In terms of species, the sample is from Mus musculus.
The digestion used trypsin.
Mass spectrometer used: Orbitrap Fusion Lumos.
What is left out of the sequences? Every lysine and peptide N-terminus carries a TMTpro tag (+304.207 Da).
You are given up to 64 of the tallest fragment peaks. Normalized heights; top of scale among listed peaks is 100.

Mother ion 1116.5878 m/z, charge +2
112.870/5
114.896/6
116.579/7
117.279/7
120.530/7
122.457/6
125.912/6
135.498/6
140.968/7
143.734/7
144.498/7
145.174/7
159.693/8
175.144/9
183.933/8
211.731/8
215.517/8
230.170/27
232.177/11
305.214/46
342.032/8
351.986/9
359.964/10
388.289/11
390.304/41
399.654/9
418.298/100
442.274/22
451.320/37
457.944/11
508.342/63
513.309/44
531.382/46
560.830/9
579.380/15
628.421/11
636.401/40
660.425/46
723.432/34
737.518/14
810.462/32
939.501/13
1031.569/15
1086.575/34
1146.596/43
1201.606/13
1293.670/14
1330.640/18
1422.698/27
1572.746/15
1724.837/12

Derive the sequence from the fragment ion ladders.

Precursor m/z 1116.5878, charge 2+, neutral mass 2231.161 Da.

In the y series, reading runs from the C-terminus and begins at water plus a proton (19.018):
y1 451.320: +432.302 = K(+304.21)
y2 508.342: +57.022 = G
y3 579.380: +71.038 = A
y4 636.401: +57.021 = G
y5 723.432: +87.031 = S
y6 810.462: +87.030 = S
y7 939.501: +129.039 = E
y8 1086.575: +147.074 = F
y9 1201.606: +115.031 = D
y10 1330.640: +129.034 = E
y? 1572.746: +242.106 = perhaps N + Q (order unknown)
From the final y ion to the whole peptide (MH+): 659.42 = a gap (residues unknown)

b fragments, read from the N-terminus, starting with one proton (1.007):
b1 418.298: +417.291 = L/I with the terminal +304.21
b2 531.382: +113.084 = L/I
b3 660.425: +129.043 = E
b? 1031.569: +371.144 = a gap (residues unknown)
b? 1146.596: +115.027 = D
b? 1293.670: +147.074 = F
b? 1422.698: +129.028 = E
b? 1724.837: +302.139 = a gap (residues unknown)
From the last b ion up to MH+ less water: 489.32 = perhaps G + K(+304.21) (order unknown)

Sequence with mass gaps: LLE(242.106 Da)EDFESSGAGK. Mass does not tell L from I, so L stands for either.

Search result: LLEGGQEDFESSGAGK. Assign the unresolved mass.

Gap 242.106 -> GGQ (242.102)
Whole peptide: calculated 2231.157 Da, measured 2231.161.

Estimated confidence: 0.99
Labelled peaks: 305.214 (tag ion), 390.304 (a1), 418.298 (b1), 451.320 (y1), 508.342 (y2), 531.382 (b2), 579.380 (y3), 636.401 (y4), 660.425 (b3), 723.432 (y5), 810.462 (y6), 939.501 (y7), 1031.569 (b7), 1086.575 (y8), 1146.596 (b8), 1201.606 (y9), 1293.670 (b9), 1330.640 (y10), 1422.698 (b10), 1572.746 (y13), 1724.837 (b14)